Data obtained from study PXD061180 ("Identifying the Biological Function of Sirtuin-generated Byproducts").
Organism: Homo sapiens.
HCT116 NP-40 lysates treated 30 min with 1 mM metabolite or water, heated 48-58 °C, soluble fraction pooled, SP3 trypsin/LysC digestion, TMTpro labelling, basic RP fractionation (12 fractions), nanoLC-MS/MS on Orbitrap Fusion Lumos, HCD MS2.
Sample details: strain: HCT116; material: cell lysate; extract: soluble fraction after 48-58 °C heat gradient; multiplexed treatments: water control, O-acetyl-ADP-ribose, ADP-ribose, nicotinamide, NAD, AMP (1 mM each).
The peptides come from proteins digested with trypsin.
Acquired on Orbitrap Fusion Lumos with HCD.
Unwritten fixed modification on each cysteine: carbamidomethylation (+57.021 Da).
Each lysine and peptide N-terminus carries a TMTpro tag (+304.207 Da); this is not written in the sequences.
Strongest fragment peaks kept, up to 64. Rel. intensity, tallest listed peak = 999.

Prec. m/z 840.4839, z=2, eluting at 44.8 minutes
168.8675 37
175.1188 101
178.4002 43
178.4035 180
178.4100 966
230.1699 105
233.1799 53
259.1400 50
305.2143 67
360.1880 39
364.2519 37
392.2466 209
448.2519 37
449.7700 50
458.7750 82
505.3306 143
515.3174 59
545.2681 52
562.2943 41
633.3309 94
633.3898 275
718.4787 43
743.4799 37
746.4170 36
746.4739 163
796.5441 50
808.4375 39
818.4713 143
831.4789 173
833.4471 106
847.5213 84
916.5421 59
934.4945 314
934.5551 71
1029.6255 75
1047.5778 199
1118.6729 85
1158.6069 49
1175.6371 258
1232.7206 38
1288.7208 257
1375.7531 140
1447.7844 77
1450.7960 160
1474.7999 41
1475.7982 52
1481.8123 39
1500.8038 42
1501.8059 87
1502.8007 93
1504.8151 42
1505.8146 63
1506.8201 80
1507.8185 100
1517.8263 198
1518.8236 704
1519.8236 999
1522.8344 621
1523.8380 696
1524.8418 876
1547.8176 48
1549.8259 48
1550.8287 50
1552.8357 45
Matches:
  SLQITSIANATTR (confidence 0.99)
Modified residues: only the fixed ones
Theoretical neutral mass: 1678.9538 Da
Mass error: -0.4 ppm
Intensity explained: 31%
Bond coverage: 10 of 12
Source protein: Hydroxyacyl-coenzyme A dehydrogenase, mitochondrial (HADH, Q16836)
Taxon: Homo sapiens
Observed mass: 1678.953 Da
Specificity: one end was not made by the enzyme
Peaks accounted for:
168.8675 37 ?
175.1188 101 y1+
178.4002 43 ?
178.4035 180 ?
178.4100 966 ?
230.1699 105 ?
233.1799 53 ?
259.1400 50 y2-NH3+
305.2143 67 tag ion
360.1880 39 y3-NH3+
364.2519 37 a1+
392.2466 209 b1+
448.2519 37 y4+
449.7700 50 ?
458.7750 82 ?
505.3306 143 b2+
515.3174 59 ?
545.2681 52 y5-NH3+
562.2943 41 y5+
633.3309 94 y6+
633.3898 275 b3+
718.4787 43 a4+
743.4799 37 ?
746.4170 36 y7+
746.4739 163 b4+
796.5441 50 ?
808.4375 39 ?
818.4713 143 ?
831.4789 173 precursor-H2O++
833.4471 106 y8+
847.5213 84 b5+
916.5421 59 b6-H2O+
934.4945 314 y9+
934.5551 71 b6+
1029.6255 75 b7-H2O+
1047.5778 199 y10+
1118.6729 85 b8+
1158.6069 49 y11-NH3+
1175.6371 258 y11+
1232.7206 38 b9+
1288.7208 257 y12+
1375.7531 140 ?
1447.7844 77 ?
1450.7960 160 ?
1474.7999 41 ?
1475.7982 52 ?
1481.8123 39 ?
1500.8038 42 ?
1501.8059 87 ?
1502.8007 93 ?
1504.8151 42 ?
1505.8146 63 ?
1506.8201 80 ?
1507.8185 100 ?
1517.8263 198 ?
1518.8236 704 ?
1519.8236 999 ?
1522.8344 621 ?
1523.8380 696 ?
1524.8418 876 ?
1547.8176 48 ?
1549.8259 48 ?
1550.8287 50 ?
1552.8357 45 ?